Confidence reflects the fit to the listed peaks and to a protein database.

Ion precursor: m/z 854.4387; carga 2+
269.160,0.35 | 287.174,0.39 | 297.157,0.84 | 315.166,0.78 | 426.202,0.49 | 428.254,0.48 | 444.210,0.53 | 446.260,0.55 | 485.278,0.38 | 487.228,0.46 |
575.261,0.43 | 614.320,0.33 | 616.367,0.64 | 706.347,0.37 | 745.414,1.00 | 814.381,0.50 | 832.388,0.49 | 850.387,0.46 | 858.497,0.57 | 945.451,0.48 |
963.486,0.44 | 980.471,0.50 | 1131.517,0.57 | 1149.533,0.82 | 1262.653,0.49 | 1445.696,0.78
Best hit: GSLGEGSYVLEGIGGSLL - 90%
Mods: none
Precursor error: -5.8 ppm
Bond coverage: 7 of 17
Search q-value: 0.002
Measured neutral mass: 1706.863 Da
Stretches of unproven order: G1-G4, G6-V9, G14-L18
Matched peaks: 287.174 -> a4; 297.157 -> b4-H2O; 315.166 -> b4; 426.202 -> b5-H2O; 428.254 -> y5-H2O; 444.210 -> b5; 446.260 -> y5; 616.367 -> y7; 745.414 -> y8; 832.388 -> b9-H2O; 850.387 -> b9; 858.497 -> y9; 945.451 -> b10-H2O; 963.486 -> b10; 1131.517 -> b12-H2O; 1149.533 -> b12; 1445.696 -> b16-H2O

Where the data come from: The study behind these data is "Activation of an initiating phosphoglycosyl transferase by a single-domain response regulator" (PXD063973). The sample derives from Myxococcus xanthus DK 1622. Sample conditions: strain: DK1622 background; material: cells. Cleavage enzyme: trypsin. Acquisition: HCD on Orbitrap Exploris 480.